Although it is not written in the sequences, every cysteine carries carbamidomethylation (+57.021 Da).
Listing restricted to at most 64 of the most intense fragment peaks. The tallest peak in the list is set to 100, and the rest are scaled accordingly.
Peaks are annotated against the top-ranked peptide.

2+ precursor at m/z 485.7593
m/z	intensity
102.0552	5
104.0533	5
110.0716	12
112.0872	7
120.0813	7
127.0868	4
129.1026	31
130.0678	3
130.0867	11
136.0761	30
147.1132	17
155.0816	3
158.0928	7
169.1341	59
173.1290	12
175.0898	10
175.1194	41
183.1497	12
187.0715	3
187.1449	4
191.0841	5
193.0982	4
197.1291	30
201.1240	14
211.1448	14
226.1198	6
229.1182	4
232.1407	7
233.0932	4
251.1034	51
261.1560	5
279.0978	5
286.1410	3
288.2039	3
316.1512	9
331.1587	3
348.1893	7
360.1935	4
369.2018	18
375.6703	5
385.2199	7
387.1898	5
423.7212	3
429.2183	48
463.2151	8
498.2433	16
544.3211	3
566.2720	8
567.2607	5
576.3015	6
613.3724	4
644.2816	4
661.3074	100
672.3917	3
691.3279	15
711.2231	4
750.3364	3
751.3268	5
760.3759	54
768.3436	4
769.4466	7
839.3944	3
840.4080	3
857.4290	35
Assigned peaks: 175.1194 y(1) +R, 369.2018 y(3) +GH, 498.2433 y(4) +E, 661.3074 y(5) +Y, 331.1587 y(5)(2+), 760.3759 y(6) +V, 857.4290 y(7) +P, 429.2183 y(7)(2+), 211.1448 b(2) +IP, 158.0928 y(1)-NH3, 644.2816 y(5)-NH3, 840.4080 y(7)-NH3, 183.1497 a(2), 169.1341 internal-PV-CO, 187.0715 internal-EG, 197.1291 internal-PV, 360.1935 internal-PVY, 102.0552 E immonium, 110.0716 H immonium, 112.0872 R-NH3 immonium, 136.0761 Y immonium
Top hit: IPVYEGHR
Match confidence: 0.99
Other contenders: n/a
PTMs: none
Elemental formula: C44H67N13O12
Calculated mass: 969.5032 Da
Backbone bonds with an ion: 6 of 7
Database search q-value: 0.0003
Precursor neutral mass: 969.504 Da

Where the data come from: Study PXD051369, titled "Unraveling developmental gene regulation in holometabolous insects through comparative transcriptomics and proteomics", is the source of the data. Sample origin: Bombyx mori. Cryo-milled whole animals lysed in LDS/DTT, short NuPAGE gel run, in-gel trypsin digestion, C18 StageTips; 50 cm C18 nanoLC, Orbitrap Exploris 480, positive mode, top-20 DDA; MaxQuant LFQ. Sample details: material: whole animal; time: pupa, day 3 post-pupation; stage: pupa. Digest: trypsin. MS2 spectra: HCD, acquired on Orbitrap Exploris 480.